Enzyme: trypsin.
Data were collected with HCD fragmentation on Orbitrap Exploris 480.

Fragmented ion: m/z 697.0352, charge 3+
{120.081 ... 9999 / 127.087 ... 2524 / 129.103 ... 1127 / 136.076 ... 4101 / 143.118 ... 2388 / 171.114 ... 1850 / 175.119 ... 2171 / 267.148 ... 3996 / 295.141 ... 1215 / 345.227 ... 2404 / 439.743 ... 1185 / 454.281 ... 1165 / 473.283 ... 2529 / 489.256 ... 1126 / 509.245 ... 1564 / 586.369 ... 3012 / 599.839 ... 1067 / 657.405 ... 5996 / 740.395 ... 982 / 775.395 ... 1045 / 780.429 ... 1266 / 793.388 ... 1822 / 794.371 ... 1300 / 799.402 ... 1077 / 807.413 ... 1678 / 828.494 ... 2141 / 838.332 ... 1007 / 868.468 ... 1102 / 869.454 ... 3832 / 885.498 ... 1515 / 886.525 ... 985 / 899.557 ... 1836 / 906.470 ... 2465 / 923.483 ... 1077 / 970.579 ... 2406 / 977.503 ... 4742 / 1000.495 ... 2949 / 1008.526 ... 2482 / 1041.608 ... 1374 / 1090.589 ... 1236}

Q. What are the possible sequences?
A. AVYTQDC(cam)PLAAAK(carb)AIQGLR
Probability correct: 90%

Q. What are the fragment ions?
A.
immonium Y	136.076
a2	143.118
b2	171.114
y1	175.119
y3	345.227
y4	473.283
y5	586.369
y6	657.405
y7	828.494
b7	838.332
y16-H2O++	869.454
y8	899.557
y9	970.579
y10	1041.608

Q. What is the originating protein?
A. Alanine--tRNA ligase, cytoplasmic (AARS1, P49588), residues 665 to 683.

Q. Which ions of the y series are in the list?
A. y1, y3, y4, y5, y6, y7, y8, y9 and y10.